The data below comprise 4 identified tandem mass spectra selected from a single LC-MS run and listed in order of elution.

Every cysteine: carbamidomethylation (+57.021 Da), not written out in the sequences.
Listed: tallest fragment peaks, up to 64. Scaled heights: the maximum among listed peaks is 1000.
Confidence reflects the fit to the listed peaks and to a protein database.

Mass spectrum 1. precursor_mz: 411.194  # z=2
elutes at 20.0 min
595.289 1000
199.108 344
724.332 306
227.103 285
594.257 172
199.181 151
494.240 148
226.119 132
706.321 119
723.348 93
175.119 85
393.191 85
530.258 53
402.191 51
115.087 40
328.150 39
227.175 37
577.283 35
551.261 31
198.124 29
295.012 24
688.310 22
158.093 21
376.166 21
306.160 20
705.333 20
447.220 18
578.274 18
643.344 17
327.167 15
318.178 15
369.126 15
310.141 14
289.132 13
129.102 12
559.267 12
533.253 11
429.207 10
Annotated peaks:
y1-NH3: 158.09
y1: 175.12
a2: 199.11
b2: 227.10
y2-NH3: 289.13
y2: 306.16
b3-H2O: 310.14
b3: 328.15
y3-NH3: 376.17
y3: 393.19
p-H2O²⁺: 402.19
y4: 494.24
y5-H2O: 577.28
y5: 595.29
y6-H2O: 706.32
y6: 724.33
Candidate: PQ(deam)TTSMR
Match confidence: 99%
Species: Homo sapiens
Residues the ladder does not order: none

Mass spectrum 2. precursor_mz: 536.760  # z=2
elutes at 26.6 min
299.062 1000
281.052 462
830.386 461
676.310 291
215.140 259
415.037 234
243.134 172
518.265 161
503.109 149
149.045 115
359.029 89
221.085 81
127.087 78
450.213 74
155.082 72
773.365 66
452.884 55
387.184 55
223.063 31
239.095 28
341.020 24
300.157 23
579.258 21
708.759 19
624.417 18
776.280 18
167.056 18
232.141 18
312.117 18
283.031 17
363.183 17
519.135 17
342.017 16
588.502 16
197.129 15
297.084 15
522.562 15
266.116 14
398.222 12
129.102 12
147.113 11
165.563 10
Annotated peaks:
a2: 215.14
y2: 232.14
b2: 243.13
b3: 300.16
y3: 363.18
y7²⁺: 387.18
y4: 450.21
y5: 579.26
y6: 676.31
y7: 773.37
y8: 830.39
Candidate: LEGPPESMGR
Match confidence: 99%
Species: Homo sapiens
Residues the ladder does not order: L1-E2, G9-R10

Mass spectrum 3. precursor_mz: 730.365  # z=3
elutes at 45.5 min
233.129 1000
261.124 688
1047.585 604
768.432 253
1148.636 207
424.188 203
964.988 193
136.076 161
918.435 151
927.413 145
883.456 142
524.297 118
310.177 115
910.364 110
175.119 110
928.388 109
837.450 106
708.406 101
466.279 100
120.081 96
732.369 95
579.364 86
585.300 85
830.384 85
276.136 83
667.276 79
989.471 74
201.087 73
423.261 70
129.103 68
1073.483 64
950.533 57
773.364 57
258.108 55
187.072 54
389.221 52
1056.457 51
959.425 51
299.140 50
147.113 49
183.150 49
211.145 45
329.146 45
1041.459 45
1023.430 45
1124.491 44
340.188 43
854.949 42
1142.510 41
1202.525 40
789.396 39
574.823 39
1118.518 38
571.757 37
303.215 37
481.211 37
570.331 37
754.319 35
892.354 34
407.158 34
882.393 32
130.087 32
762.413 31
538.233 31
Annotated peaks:
imm. Y: 136.08
y1: 175.12
int PL-CO: 183.15
int GE: 187.07
int PL: 211.15
a2: 233.13
b2: 261.12
y2: 303.22
int PLE: 340.19
int YGGE: 407.16
b3: 424.19
y3: 466.28
b4: 481.21
y8²⁺: 524.30
b5: 538.23
y9²⁺: 574.82
y4: 579.36
b6: 667.28
y5: 708.41
y6: 837.45
y15²⁺: 854.95
y16²⁺: 883.46
b9-H2O: 910.36
y7: 950.53
y17²⁺: 964.99
b10: 1041.46
y8: 1047.59
b11-H2O: 1124.49
b11: 1142.51
y9: 1148.64
Candidate: PYYGGESSSITPLEELYKR
Match confidence: 99%
Species: Homo sapiens
Residues the ladder does not order: P1-Y2, S7-I10

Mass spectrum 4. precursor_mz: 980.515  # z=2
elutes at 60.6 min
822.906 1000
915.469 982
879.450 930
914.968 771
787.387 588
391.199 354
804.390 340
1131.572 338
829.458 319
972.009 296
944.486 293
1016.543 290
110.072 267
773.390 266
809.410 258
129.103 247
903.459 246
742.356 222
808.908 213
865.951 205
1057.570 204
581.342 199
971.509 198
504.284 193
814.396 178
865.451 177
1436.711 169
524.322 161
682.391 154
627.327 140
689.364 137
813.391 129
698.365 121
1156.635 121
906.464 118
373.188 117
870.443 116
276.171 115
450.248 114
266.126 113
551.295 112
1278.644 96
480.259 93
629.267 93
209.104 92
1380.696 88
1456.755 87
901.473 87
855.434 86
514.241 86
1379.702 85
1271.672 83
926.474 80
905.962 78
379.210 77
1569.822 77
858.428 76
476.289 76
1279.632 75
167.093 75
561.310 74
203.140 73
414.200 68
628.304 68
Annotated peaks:
imm. H: 110.07
y2: 203.14
int HA: 209.10
int GHA: 266.13
b2: 276.17
b3-H2O: 373.19
int GHAL: 379.21
b3: 391.20
int DLGQ: 414.20
a4: 476.29
b4: 504.28
y5: 524.32
b5: 561.31
y6: 581.34
y12-H2O²⁺: 627.33
y7: 682.39
b6: 689.36
b14²⁺: 787.39
b7: 804.39
b15-NH3²⁺: 814.40
b15²⁺: 822.91
y8: 829.46
b16-H2O²⁺: 870.44
b16²⁺: 879.45
b8: 903.46
b17-H2O²⁺: 905.96
b17-H2O²⁺+i: 906.46
b17²⁺: 914.97
b17²⁺+i: 915.47
y9-H2O: 926.47
y9: 944.49
p-H2O²⁺: 971.51
p-NH3²⁺: 972.01
b9: 1016.54
y10: 1057.57
b10: 1131.57
y11: 1156.64
y12: 1271.67
b11: 1278.64
b13: 1436.71
y14: 1456.76
y15: 1569.82
Candidate: KFDLGQDVIDFTGHALAL
Match confidence: 99%
Residues the ladder does not order: K1-F2

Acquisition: The biological material was derived from Homo sapiens. For these spectra the fragmentation method was HCD.